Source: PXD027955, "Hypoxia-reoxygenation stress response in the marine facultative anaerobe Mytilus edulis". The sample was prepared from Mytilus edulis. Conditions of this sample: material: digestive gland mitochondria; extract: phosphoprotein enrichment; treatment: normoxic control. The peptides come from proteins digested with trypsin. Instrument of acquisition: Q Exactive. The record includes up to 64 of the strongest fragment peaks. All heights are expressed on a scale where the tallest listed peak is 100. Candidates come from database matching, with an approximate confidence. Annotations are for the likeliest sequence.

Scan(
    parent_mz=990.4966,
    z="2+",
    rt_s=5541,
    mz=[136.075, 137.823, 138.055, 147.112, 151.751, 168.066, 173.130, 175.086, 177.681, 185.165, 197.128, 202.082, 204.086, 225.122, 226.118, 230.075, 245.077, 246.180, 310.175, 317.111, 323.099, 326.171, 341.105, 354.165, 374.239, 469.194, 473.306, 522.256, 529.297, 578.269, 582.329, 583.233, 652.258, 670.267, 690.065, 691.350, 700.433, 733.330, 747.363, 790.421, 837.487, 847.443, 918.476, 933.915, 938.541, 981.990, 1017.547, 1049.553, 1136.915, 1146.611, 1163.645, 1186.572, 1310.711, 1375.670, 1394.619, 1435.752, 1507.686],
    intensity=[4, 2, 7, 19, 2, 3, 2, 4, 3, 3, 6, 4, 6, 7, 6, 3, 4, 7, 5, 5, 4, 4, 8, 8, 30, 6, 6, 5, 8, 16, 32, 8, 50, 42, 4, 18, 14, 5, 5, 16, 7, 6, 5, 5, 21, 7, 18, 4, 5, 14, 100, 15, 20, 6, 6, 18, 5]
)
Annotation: 147.112 y1; 246.180 y2; 374.239 y4; 473.306 y5; 700.433 y7; 837.487 y8; 938.541 y9; 1163.645 y11; 582.329 y11(2+); 1310.711 y12; 225.122 b2; 354.165 b3; 469.194 b4; 583.233 b5; 670.267 b6; 1507.686 b13; 1146.611 y11-NH3; 652.258 b6-H2O; 197.128 a2; 326.171 a3; 981.990 prec-NH3(2+); 202.082 int. NS; 226.118 int. PQ; 230.075 int. DN; 245.077 int. ED; 317.111 int. DNS; 578.269 int. PQTHN; 691.350 int. PQTHNI
Candidate sequences:
#1 (pyro)-QLEDNSFPQTHNIVGAVK, high, 99%
Modifications: cyclisation to pyroglutamate on the N-terminus; Matched intensity: 72%; Observed mass: 1978.979 Da; Stretches of unproven order: Q1-L2, P8-Q9, N12-I13, G15-A16